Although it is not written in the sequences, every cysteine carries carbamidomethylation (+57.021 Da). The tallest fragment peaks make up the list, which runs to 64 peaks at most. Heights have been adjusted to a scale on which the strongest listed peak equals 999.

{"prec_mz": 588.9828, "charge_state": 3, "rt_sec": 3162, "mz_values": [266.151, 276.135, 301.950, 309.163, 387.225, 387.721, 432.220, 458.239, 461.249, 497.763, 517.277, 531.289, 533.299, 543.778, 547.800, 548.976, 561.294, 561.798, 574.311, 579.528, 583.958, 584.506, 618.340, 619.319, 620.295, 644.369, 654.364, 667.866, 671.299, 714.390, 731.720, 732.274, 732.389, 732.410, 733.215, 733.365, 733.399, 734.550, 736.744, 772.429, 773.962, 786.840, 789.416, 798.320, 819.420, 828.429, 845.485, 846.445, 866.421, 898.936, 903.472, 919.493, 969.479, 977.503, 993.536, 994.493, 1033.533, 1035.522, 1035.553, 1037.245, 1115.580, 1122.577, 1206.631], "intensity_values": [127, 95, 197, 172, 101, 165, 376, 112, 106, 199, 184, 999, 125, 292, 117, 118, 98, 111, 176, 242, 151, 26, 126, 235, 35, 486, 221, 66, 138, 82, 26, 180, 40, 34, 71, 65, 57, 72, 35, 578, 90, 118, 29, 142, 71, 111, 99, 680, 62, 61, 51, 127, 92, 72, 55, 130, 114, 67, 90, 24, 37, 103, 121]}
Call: KQFGSALGGFQLVQER
Conf.: almost certain
Close rivals: none found
PTMs: none
Chemical formula: C79H125N23O23
Error: -3.0 ppm
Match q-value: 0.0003
Protein match: Acyl-CoA oxidase (CHLRE_16g695100v5, A0A2K3CS90)
Organism: Chlamydomonas reinhardtii
Observed mass: 1763.927 Da
Residues whose order the peaks leave open: K1-G4, S5-A6, Q14-R16
Fragment matches: [(432.22, "y3"), (531.29, "y4"), (266.15, "y4^2"), (644.37, "y5"), (772.43, "y6"), (919.49, "y7"), (1033.53, "y9"), (517.28, "y9^2"), (461.25, "b4"), (619.32, "b6"), (732.41, "b7"), (789.42, "b8"), (846.45, "b9"), (561.29, "b11^2"), (714.39, "b7-18"), (828.43, "b9-18"), (276.14, "QF internal"), (561.80, "b11^2 M+1")]

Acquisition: The digesting enzyme was trypsin. These spectra were measured on Q Exactive.